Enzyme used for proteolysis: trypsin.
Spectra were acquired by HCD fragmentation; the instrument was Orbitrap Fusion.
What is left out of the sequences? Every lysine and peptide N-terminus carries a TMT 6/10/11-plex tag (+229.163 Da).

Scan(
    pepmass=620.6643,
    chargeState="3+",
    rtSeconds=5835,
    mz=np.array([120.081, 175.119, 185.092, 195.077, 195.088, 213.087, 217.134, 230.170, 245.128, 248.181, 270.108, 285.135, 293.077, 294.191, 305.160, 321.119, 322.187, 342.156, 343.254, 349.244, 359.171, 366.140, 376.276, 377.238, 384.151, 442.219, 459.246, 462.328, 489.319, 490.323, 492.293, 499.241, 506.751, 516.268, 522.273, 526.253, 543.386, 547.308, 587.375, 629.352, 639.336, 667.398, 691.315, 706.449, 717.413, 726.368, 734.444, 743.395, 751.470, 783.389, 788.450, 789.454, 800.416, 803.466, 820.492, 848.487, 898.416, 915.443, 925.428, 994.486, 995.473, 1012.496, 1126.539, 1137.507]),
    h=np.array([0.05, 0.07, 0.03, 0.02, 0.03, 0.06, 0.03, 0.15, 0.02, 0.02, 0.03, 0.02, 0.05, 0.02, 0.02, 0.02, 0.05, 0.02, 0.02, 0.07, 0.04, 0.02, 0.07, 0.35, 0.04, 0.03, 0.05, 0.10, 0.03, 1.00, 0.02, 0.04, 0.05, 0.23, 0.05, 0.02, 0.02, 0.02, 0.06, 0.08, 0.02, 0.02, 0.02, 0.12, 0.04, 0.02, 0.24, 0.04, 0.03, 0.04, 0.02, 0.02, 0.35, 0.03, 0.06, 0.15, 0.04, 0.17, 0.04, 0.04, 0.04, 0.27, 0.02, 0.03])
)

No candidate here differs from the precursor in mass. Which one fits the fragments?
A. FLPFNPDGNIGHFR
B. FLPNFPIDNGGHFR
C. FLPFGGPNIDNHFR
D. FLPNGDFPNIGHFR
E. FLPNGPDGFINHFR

A.

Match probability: 0.99
Fragment assignments: immonium F at 120.081 | y1 at 175.119 | internal-PD-CO at 185.092 | internal-GH at 195.088 | internal-PD at 213.087 | internal-PF-CO at 217.134 | cleaved tag at 230.170 | internal-PF at 245.128 | internal-PDG at 270.108 | internal-HF at 285.135 | y2-NH3 at 305.160 | y2 at 322.187 | internal-GHF at 342.156 | a1 at 349.244 | internal-PFN at 359.171 | b1 at 377.238 | internal-NPDG at 384.151 | y3-NH3 at 442.219 | y3 at 459.246 | a2 at 462.328 | b2 at 490.323 | y4-NH3 at 499.241 | y9++ at 506.751 | y4 at 516.268 | b3 at 587.375 | y5 at 629.352 | a4 at 706.449 | y6-NH3 at 726.368 | b4 at 734.444 | y6 at 743.395 | y7-NH3 at 783.389 | y7 at 800.416 | a5 at 820.492 | b5 at 848.487 | y8-NH3 at 898.416 | y8 at 915.443 | y9-H2O at 994.486 | y9-NH3 at 995.473 | y9 at 1012.496 | y10 at 1126.539